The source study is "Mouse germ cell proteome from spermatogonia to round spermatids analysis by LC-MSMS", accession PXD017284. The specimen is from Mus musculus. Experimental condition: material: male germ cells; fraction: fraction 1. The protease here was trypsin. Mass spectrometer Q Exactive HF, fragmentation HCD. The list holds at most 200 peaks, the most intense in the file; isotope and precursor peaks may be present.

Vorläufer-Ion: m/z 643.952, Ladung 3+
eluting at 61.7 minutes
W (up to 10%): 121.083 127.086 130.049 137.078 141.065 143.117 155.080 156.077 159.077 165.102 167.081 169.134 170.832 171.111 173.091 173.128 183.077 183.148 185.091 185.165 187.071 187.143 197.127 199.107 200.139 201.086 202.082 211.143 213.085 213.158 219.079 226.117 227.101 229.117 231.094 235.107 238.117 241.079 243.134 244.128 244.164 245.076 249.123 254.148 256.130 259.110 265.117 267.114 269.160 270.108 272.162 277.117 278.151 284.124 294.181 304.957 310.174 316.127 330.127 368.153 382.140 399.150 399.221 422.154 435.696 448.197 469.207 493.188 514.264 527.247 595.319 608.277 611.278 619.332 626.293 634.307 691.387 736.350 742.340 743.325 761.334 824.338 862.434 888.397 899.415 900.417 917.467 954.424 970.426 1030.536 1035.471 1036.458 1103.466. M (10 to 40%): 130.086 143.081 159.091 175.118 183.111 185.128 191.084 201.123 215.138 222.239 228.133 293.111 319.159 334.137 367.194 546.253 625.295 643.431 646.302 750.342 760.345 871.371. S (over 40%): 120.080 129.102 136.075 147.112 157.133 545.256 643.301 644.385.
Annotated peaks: 120.080 [imm F] | 121.083 [imm F iso1] | 129.102 [y1-H2O] | 130.086 [y1-NH3] | 136.075 [imm Y] | 137.078 [imm Y iso1] | 147.112 [y1] | 157.133 [a2] | 159.077 [EG-CO internal] | 171.111 [TP-CO internal] | 173.091 [EA-CO internal] | 173.128 [LS-CO internal] | 183.077 [EA-H2O internal] | 183.111 [LS-H2O internal] | 185.128 [b2] | 187.071 [EG internal] | 191.084 [SM-CO internal] | 199.107 [TP internal] | 201.086 [EA internal] | 201.123 [LS internal] | 219.079 [SM internal] | 227.101 [PE internal] | 244.128 [y2-H2O] | 244.164 [a3] | 254.148 [b3-H2O] | 265.117 [YE-CO internal] | 272.162 [b3] | 284.124 [PEG internal] | 293.111 [YE internal] | 319.159 [y3] | 330.127 [EEA internal] | 382.140 [SMY internal] | 399.150 [PEGD internal] | 422.154 [YEE internal] | 435.696 [y8-H2O^2] | 448.197 [y4] | 493.188 [YEEA internal] | 527.247 [y5-H2O] | 545.256 [y5] | 646.302 [y6] | 742.340 [y7-H2O] | 743.325 [y7-NH3] | 760.345 [y7] | 824.338 [b7] | 871.371 [y8-NH3] | 888.397 [y8] | 1035.471 [y9]
Hits:
1) ALSMYEEAFQNTPEGDK, 99%
Mods: none | Calculated monoisotopic mass: 1928.8462 Da | Bond coverage: 11 of 16 | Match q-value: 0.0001 | Protein: Nuclear pore complex protein Nup98-Nup96 (Nup98, Q6PFD9) | Location: 1444-1460 | Species: Mus musculus